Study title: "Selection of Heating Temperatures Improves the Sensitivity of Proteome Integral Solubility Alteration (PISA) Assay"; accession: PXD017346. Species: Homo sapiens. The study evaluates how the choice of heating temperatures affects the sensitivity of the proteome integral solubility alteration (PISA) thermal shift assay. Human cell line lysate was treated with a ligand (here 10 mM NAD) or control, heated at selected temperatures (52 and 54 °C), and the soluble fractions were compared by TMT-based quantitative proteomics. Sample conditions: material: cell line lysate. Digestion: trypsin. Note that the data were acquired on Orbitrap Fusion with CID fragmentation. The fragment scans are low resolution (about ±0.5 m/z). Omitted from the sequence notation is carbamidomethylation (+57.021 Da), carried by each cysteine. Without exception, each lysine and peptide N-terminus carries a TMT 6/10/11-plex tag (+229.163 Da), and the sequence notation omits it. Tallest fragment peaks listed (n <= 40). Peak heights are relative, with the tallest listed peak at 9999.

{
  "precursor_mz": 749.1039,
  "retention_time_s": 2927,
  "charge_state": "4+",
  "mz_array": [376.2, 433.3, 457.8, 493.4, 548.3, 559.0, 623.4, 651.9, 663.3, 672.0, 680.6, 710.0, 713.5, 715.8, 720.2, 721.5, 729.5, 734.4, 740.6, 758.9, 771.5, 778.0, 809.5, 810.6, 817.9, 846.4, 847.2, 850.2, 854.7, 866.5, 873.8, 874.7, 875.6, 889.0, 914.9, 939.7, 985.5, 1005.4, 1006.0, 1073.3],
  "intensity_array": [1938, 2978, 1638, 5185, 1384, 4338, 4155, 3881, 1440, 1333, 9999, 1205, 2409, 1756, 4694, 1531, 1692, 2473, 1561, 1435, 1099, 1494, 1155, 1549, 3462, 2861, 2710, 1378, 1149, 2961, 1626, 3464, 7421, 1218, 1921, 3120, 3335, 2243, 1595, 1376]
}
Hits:
1. APSENWAMEGGMDPESLLEGDDGK (90%)
Modifications: only the fixed ones | Chemical formula: C121[13C]8H199N29[15N]2O46S2 | Error: +1.0 ppm | Share of listed intensity explained: 42% | Backbone bonds with an ion: 10 of 23 | Observed mass: 2992.386 Da
Peak assignments:
- 376.2: y1
- 433.3: y2
- 493.4: b7 2+
- 548.3: y3
- 623.4: b9 2+
- 651.9: b10 2+
- 663.3: y4
- 720.2: y5
- 817.9: y13 2+
- 846.4: y14 2+
- 874.7: y15 2+
- 939.7: y16 2+
- 985.5: b7
- 1005.4: y17 2+